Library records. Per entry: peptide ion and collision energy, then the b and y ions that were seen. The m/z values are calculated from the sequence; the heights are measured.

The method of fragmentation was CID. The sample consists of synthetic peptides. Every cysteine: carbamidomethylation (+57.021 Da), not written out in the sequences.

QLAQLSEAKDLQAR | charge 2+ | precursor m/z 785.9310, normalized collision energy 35
Mz 242.150 Int 7 b2;
Mz 246.156 Int 5 y2;
Mz 313.187 Int 14 b3;
Mz 374.215 Int 13 y3;
Mz 401.233 Int 5 y7 2+;
Mz 441.246 Int 12 b4;
Mz 465.754 Int 1 y8 2+;
Mz 487.299 Int 87 y4;
Mz 509.270 Int 13 y9 2+;
Mz 554.330 Int 9 b5;
Mz 565.812 Int 13 y10 2+;
Mz 599.327 Int 8 b11 2+;
Mz 602.326 Int 56 y5;
Mz 629.841 Int 14 y11 2+;
Mz 641.362 Int 12 b6;
Mz 663.357 Int 12 b12 2+;
Mz 665.360 Int 60 y12 2+;
Mz 730.421 Int 42 y6;
Mz 770.404 Int 12 b7;
Mz 801.458 Int 62 y7;
Mz 841.441 Int 8 b8;
Mz 930.500 Int 32 y8;
Mz 969.536 Int 14 b9;
Mz 1017.532 Int 100 y9;
Mz 1084.563 Int 30 b10;
Mz 1130.616 Int 47 y10;
Mz 1197.647 Int 9 b11;
Mz 1258.675 Int 16 y11;
Mz 1325.706 Int 5 b12;
Mz 1329.712 Int 18 y12;
Mz 1396.743 Int 17 b13;
Mz 1442.796 Int 1 y13

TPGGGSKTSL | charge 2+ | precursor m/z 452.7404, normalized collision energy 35
Mz 132.102 Int 1 y1;
Mz 199.108 Int 16 b2;
Mz 219.134 Int 6 y2;
Mz 256.129 Int 4 b3;
Mz 268.158 Int 1 y5 2+;
Mz 293.153 Int 1 b7 2+;
Mz 313.151 Int 4 b4;
Mz 320.182 Int 5 y3;
Mz 325.179 Int 3 y7 2+;
Mz 343.677 Int 1 b8 2+;
Mz 353.690 Int 3 y8 2+;
Mz 370.172 Int 8 b5;
Mz 387.193 Int 59 b9 2+;
Mz 402.217 Int 100 y9 2+;
Mz 448.277 Int 1 y4;
Mz 457.204 Int 1 b6;
Mz 535.309 Int 8 y5;
Mz 585.299 Int 8 b7;
Mz 592.330 Int 5 y6;
Mz 649.352 Int 12 y7;
Mz 686.347 Int 4 b8;
Mz 706.373 Int 35 y8;
Mz 773.379 Int 7 b9;
Mz 803.426 Int 2 y9

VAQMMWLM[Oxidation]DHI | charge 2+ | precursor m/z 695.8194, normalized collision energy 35
Mz 269.161 Int 9 y2;
Mz 299.171 Int 21 b3;
Mz 384.188 Int 7 y3;
Mz 415.697 Int 3 y6 2+;
Mz 430.212 Int 13 b4;
Mz 481.217 Int 4 y7 2+;
Mz 531.223 Int 40 y4;
Mz 561.252 Int 32 b5;
Mz 610.767 Int 58 y9 2+;
Mz 630.272 Int 23 b10 2+;
Mz 644.307 Int 58 y5;
Mz 646.285 Int 21 y10 2+;
Mz 747.332 Int 21 b6;
Mz 830.387 Int 100 y6;
Mz 860.416 Int 17 b7;
Mz 961.427 Int 60 y7;
Mz 1007.451 Int 6 b8;
Mz 1092.468 Int 43 y8;
Mz 1122.478 Int 2 b9;
Mz 1220.526 Int 5 y9;
Mz 1259.537 Int 1 b10;
Mz 1291.563 Int 1 y10

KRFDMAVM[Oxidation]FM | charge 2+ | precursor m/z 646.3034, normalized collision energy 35
Mz 285.203 Int 1 b2;
Mz 297.127 Int 8 y2;
Mz 375.192 Int 1 b6 2+;
Mz 424.726 Int 4 b7 2+;
Mz 432.272 Int 2 b3;
Mz 444.162 Int 15 y3;
Mz 498.244 Int 18 b8 2+;
Mz 543.231 Int 6 y4;
Mz 547.299 Int 20 b4;
Mz 571.778 Int 23 b9 2+;
Mz 582.256 Int 25 y9 2+;
Mz 614.268 Int 100 y5;
Mz 678.339 Int 6 b5;
Mz 745.308 Int 17 y6;
Mz 749.376 Int 10 b6;
Mz 848.445 Int 43 b7;
Mz 860.335 Int 2 y7;
Mz 995.480 Int 9 b8;
Mz 1007.404 Int 1 y8;
Mz 1142.549 Int 2 b9;
Mz 1163.505 Int 1 y9

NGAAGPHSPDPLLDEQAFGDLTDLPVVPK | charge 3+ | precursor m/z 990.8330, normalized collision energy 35
Mz 303.143 Int 1 b7 2+;
Mz 314.146 Int 1 b4;
Mz 326.723 Int 1 y6 2+;
Mz 343.234 Int 7 y3;
Mz 371.167 Int 1 b5;
Mz 384.237 Int 1 y7 2+;
Mz 395.186 Int 1 b9 2+;
Mz 442.302 Int 1 y4;
Mz 468.220 Int 1 b6;
Mz 491.303 Int 1 y9 2+;
Mz 501.225 Int 1 b11 2+;
Mz 539.355 Int 25 y5;
Mz 548.816 Int 1 y10 2+;
Mz 577.327 Int 1 y11 2+;
Mz 605.279 Int 1 b7;
Mz 614.309 Int 1 b13 2+;
Mz 650.861 Int 1 y12 2+;
Mz 652.439 Int 6 y6;
Mz 671.823 Int 1 b14 2+;
Mz 686.380 Int 1 y13 2+;
Mz 692.311 Int 1 b8;
Mz 736.344 Int 1 b15 2+;
Mz 750.409 Int 1 y14 2+;
Mz 767.466 Int 8 y7;
Mz 789.364 Int 1 b9;
Mz 800.374 Int 5 b16 2+;
Mz 814.930 Int 1 y15 2+;
Mz 835.892 Int 16 b17 2+;
Mz 868.514 Int 11 y8;
Mz 872.444 Int 2 y16 2+;
Mz 904.391 Int 6 b10;
Mz 909.426 Int 12 b18 2+;
Mz 928.986 Int 2 y17 2+;
Mz 937.937 Int 3 b19 2+;
Mz 981.598 Int 6 y9;
Mz 985.528 Int 1 y18 2+;
Mz 995.451 Int 2 b20 2+;
Mz 1001.444 Int 1 b11;
Mz 1034.054 Int 2 y19 2+;
Mz 1051.993 Int 13 b21 2+;
Mz 1091.568 Int 1 y20 2+;
Mz 1096.625 Int 5 y10;
Mz 1102.516 Int 10 b22 2+;
Mz 1114.528 Int 2 b12;
Mz 1153.646 Int 18 y11;
Mz 1160.030 Int 18 b23 2+;
Mz 1183.610 Int 2 y22 2+;
Mz 1216.572 Int 63 b24 2+;
Mz 1227.612 Int 5 b13;
Mz 1265.098 Int 1 b25 2+;
Mz 1300.666 Int 12 y24 2+;
Mz 1300.715 Int 12 y12;
Mz 1314.632 Int 59 b26 2+;
Mz 1342.639 Int 3 b14;
Mz 1364.167 Int 100 b27 2+;
Mz 1364.695 Int 100 y26 2+;
Mz 1371.752 Int 5 y13;
Mz 1400.214 Int 1 y27 2+;
Mz 1412.693 Int 2 b28 2+;
Mz 1428.724 Int 1 y28 2+;
Mz 1471.681 Int 1 b15;
Mz 1499.810 Int 1 y14;
Mz 1599.740 Int 1 b16;
Mz 1628.853 Int 1 y15;
Mz 1670.777 Int 1 b17;
Mz 1743.880 Int 1 y16;
Mz 1817.845 Int 1 b18;
Mz 1856.964 Int 1 y17;
Mz 1874.867 Int 1 b19;
Mz 1989.894 Int 1 b20

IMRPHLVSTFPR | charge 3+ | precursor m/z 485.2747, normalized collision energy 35
Mz 175.119 Int 1 y1;
Mz 201.120 Int 1 b3 2+;
Mz 210.124 Int 1 y3 2+;
Mz 245.132 Int 1 b2;
Mz 260.648 Int 1 y4 2+;
Mz 272.172 Int 4 y2;
Mz 304.164 Int 18 y5 2+;
Mz 318.176 Int 30 b5 2+;
Mz 353.698 Int 2 y6 2+;
Mz 374.718 Int 99 b6 2+;
Mz 401.233 Int 6 b3;
Mz 410.240 Int 25 y7 2+;
Mz 419.240 Int 8 y3;
Mz 424.252 Int 52 b7 2+;
Mz 467.768 Int 14 b8 2+;
Mz 498.286 Int 1 b4;
Mz 518.292 Int 2 b9 2+;
Mz 520.288 Int 15 y4;
Mz 527.296 Int 3 y9 2+;
Mz 591.826 Int 1 b10 2+;
Mz 605.346 Int 18 y10 2+;
Mz 607.320 Int 100 y5;
Mz 635.345 Int 52 b5;
Mz 640.353 Int 1 b11 2+;
Mz 670.866 Int 13 y11 2+;
Mz 706.388 Int 52 y6;
Mz 748.429 Int 10 b6;
Mz 819.472 Int 5 y7;
Mz 847.497 Int 1 b7;
Mz 934.529 Int 1 b8;
Mz 1035.577 Int 1 b9;
Mz 1053.584 Int 1 y9;
Mz 1182.645 Int 1 b10

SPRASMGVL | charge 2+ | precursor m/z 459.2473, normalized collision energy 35
Mz 132.102 Int 2 y1;
Mz 185.092 Int 1 b2;
Mz 231.170 Int 2 y2;
Mz 288.192 Int 2 y3;
Mz 341.193 Int 1 b3;
Mz 344.166 Int 2 b7 2+;
Mz 393.700 Int 100 b8 2+;
Mz 412.230 Int 1 b4;
Mz 415.731 Int 1 y8 2+;
Mz 419.232 Int 2 y4;
Mz 499.262 Int 2 b5;
Mz 506.264 Int 1 y5;
Mz 577.301 Int 1 y6;
Mz 630.303 Int 5 b6;
Mz 687.324 Int 10 b7;
Mz 733.403 Int 1 y7;
Mz 786.393 Int 35 b8

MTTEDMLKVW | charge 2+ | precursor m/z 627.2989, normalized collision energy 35
Mz 205.097 Int 29 y1;
Mz 233.095 Int 6 b2;
Mz 304.166 Int 34 y2;
Mz 334.143 Int 1 b3;
Mz 396.210 Int 1 y6 2+;
Mz 432.261 Int 31 y3;
Mz 460.731 Int 1 y7 2+;
Mz 463.186 Int 4 b4;
Mz 475.720 Int 3 b8 2+;
Mz 511.255 Int 14 y8 2+;
Mz 525.254 Int 9 b9 2+;
Mz 545.345 Int 16 y4;
Mz 561.779 Int 3 y9 2+;
Mz 578.213 Int 8 b5;
Mz 676.385 Int 12 y5;
Mz 709.253 Int 6 b6;
Mz 791.412 Int 20 y6;
Mz 822.337 Int 26 b7;
Mz 920.455 Int 8 y7;
Mz 950.432 Int 36 b8;
Mz 1021.502 Int 24 y8;
Mz 1049.501 Int 100 b9;
Mz 1122.550 Int 5 y9

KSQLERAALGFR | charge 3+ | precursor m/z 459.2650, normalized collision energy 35
Mz 175.119 Int 6 y1;
Mz 190.108 Int 1 y3 2+;
Mz 216.134 Int 1 b2;
Mz 229.142 Int 1 b4 2+;
Mz 246.650 Int 1 y4 2+;
Mz 282.169 Int 1 y5 2+;
Mz 293.663 Int 1 b5 2+;
Mz 322.187 Int 1 y2;
Mz 344.193 Int 1 b3;
Mz 371.714 Int 2 b6 2+;
Mz 379.209 Int 4 y3;
Mz 395.738 Int 11 y7 2+;
Mz 407.233 Int 1 b7 2+;
Mz 442.751 Int 26 b8 2+;
Mz 460.259 Int 1 y8 2+;
Mz 492.293 Int 4 y4;
Mz 499.293 Int 2 b9 2+;
Mz 516.801 Int 12 y9 2+;
Mz 527.804 Int 1 b10 2+;
Mz 563.330 Int 3 y5;
Mz 580.830 Int 20 y10 2+;
Mz 586.320 Int 1 b5;
Mz 601.338 Int 2 b11 2+;
Mz 624.346 Int 100 y11 2+;
Mz 634.367 Int 3 y6;
Mz 742.421 Int 1 b6;
Mz 790.468 Int 92 y7;
Mz 813.458 Int 1 b7;
Mz 884.495 Int 1 b8;
Mz 919.511 Int 1 y8;
Mz 997.579 Int 1 b9;
Mz 1032.595 Int 1 y9;
Mz 1054.600 Int 1 b10

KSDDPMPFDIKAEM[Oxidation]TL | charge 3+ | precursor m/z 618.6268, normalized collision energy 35
Mz 216.134 Int 1 b2;
Mz 233.150 Int 5 y2;
Mz 272.124 Int 1 b5 2+;
Mz 331.161 Int 2 b3;
Mz 337.644 Int 1 b6 2+;
Mz 380.185 Int 5 y3;
Mz 386.171 Int 8 b7 2+;
Mz 411.225 Int 2 y7 2+;
Mz 446.188 Int 17 b4;
Mz 459.705 Int 10 b8 2+;
Mz 468.739 Int 2 y8 2+;
Mz 509.228 Int 3 y4;
Mz 517.218 Int 9 b9 2+;
Mz 542.273 Int 3 y9 2+;
Mz 543.241 Int 10 b5;
Mz 573.760 Int 14 b10 2+;
Mz 580.265 Int 10 y5;
Mz 590.800 Int 30 y10 2+;
Mz 637.808 Int 10 b11 2+;
Mz 656.320 Int 3 y11 2+;
Mz 673.326 Int 14 b12 2+;
Mz 674.281 Int 57 b6;
Mz 704.846 Int 4 y12 2+;
Mz 708.360 Int 5 y6;
Mz 737.848 Int 35 b13 2+;
Mz 762.360 Int 1 y13 2+;
Mz 771.334 Int 2 b7;
Mz 811.365 Int 55 b14 2+;
Mz 821.444 Int 6 y7;
Mz 861.889 Int 100 b15 2+;
Mz 863.389 Int 54 y15 2+;
Mz 918.403 Int 13 b8;
Mz 936.471 Int 3 y8;
Mz 1033.430 Int 11 b9;
Mz 1083.539 Int 1 y9;
Mz 1146.514 Int 5 b10;
Mz 1180.592 Int 1 y10;
Mz 1274.609 Int 1 b11